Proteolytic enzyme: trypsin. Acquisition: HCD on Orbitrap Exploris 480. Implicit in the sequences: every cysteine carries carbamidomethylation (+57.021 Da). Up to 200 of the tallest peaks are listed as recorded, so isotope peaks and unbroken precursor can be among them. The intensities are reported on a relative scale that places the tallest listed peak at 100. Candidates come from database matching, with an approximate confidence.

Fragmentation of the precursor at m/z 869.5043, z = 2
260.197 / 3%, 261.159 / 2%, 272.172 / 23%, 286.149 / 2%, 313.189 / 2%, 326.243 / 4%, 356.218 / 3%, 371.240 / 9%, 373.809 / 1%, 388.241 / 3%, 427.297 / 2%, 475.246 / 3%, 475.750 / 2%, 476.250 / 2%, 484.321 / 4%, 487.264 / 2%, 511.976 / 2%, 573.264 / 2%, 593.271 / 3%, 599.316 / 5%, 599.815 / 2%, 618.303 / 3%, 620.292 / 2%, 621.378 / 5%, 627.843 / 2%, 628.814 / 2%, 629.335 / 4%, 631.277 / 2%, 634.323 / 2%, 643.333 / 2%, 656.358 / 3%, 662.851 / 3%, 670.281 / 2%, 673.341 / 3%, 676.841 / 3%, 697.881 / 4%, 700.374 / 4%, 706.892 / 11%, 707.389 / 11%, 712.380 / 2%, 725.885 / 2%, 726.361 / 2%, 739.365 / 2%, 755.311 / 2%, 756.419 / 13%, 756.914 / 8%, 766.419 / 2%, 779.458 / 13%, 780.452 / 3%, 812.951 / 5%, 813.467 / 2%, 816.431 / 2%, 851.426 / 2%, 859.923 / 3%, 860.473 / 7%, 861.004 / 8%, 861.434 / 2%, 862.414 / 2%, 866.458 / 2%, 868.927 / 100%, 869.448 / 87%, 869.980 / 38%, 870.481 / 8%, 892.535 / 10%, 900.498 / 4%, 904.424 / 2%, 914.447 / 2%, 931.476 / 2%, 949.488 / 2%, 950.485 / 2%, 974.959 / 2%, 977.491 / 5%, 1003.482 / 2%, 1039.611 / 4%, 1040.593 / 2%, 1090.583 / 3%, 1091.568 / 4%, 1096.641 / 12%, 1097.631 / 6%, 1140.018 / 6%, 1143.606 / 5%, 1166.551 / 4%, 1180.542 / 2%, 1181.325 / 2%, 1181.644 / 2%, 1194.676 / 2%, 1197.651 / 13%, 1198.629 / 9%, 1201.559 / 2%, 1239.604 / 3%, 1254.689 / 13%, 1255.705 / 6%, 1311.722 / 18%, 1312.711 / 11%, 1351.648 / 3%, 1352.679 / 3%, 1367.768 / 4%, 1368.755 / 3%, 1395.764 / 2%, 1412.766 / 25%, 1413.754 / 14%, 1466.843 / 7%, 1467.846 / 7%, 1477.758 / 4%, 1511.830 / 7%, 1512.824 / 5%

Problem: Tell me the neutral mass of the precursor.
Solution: From (m/z − 1.00728) × 2 we get 1736.994 Da.

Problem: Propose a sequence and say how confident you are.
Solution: LLVTGGTGFLGTHLVPR 0.99

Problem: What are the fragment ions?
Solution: 1412.766 (y14); 272.172 (y2); 1311.722 (y13); 756.419 (y15++); 779.458 (y7); 1197.651 (y11); 1254.689 (b13); 1096.641 (y10); 707.389 (y14++ 13C); 706.892 (y14++); 892.535 (y8); 371.240 (y3); 861.004 (precursor-NH3++); 756.914 (y15++ 13C); 1466.843 (b15); 1467.846 (b15 13C); 1511.830 (y15); 1512.824 (y15 13C); 812.951 (y16++); 621.378 (y5); 326.243 (b3); 484.321 (b5); 697.881 (y14-H2O++); 1367.768 (b14); 1039.611 (y9); 656.358 (y13++); 1395.764 (y14-NH3); 627.843 (b13++); 261.159 (internal-FL); 427.297 (b4)

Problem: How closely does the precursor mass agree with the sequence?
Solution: The calculated value is m/z 869.5041, and the resulting error is +0.2 ppm.

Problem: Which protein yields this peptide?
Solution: NAD dependent epimerase/dehydratase family protein (MXAN_1527, Q1DC44), residues 3 to 19.